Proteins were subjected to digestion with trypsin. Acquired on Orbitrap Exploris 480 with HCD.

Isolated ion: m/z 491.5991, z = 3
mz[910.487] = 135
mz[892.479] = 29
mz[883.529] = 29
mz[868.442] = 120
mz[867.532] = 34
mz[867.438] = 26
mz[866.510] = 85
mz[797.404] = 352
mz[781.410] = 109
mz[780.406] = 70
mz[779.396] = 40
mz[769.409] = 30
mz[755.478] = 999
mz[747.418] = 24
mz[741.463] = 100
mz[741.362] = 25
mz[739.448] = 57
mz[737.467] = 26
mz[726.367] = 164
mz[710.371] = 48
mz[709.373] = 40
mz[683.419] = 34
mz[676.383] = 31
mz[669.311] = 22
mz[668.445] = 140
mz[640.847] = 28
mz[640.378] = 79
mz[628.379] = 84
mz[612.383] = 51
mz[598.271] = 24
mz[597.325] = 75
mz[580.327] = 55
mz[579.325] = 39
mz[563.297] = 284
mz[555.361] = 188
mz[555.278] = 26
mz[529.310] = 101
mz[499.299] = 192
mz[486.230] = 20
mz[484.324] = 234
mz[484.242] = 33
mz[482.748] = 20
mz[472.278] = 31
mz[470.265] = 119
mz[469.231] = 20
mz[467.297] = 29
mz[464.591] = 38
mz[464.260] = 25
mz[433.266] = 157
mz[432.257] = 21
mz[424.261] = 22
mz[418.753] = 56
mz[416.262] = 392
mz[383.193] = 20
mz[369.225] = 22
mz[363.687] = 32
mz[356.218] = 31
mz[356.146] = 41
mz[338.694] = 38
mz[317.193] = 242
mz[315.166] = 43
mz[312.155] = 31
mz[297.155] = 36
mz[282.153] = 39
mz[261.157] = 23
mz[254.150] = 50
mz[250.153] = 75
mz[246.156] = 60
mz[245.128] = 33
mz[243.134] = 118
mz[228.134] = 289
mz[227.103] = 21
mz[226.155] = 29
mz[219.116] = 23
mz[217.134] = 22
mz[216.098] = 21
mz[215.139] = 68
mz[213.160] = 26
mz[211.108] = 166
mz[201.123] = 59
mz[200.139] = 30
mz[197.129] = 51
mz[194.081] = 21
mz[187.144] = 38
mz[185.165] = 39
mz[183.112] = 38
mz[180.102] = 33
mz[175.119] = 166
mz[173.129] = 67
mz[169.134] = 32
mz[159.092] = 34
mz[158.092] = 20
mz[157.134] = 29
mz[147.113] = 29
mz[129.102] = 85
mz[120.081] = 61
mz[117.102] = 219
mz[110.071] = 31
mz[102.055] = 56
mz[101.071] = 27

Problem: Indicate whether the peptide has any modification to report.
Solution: Yes, the peptide is modified: oxidation on M9.

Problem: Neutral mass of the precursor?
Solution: 1471.775 Da, i.e. (m/z − 1.00728) × 3.

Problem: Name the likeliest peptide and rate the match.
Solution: KPEEIEALM(+15.99)VAAR
Match confidence: near certain

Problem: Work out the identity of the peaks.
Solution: 416.262 [y4], 797.404 [b7], 563.297 [y5], 317.193 [y3], 499.299 [y5-CH4SO], 175.119 [y1], 726.367 [b6], 910.487 [b8], 470.265 [parent-CH4SO³⁺], 250.153 [y5-CH4SO²⁺], 597.325 [b5], 246.156 [y2], 102.055 [Imm-E], 612.383 [y6-CH4SO], 356.146 [PEE internal], 779.396 [b7-H2O], 282.153 [y5²⁺], 338.694 [y6²⁺], 683.419 [y7-CH4SO], 484.242 [b4], 363.687 [b6²⁺], 676.383 [y6], 769.409 [a7], 226.155 [b2], 892.479 [b8-H2O], 747.418 [y7], 598.271 [PEEIE internal], 669.311 [PEEIEA internal], 469.231 [PEEI internal], 158.092 [y1-NH3]

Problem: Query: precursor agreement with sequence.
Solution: With a calculated m/z of 491.5974, the error comes to +3.4 ppm.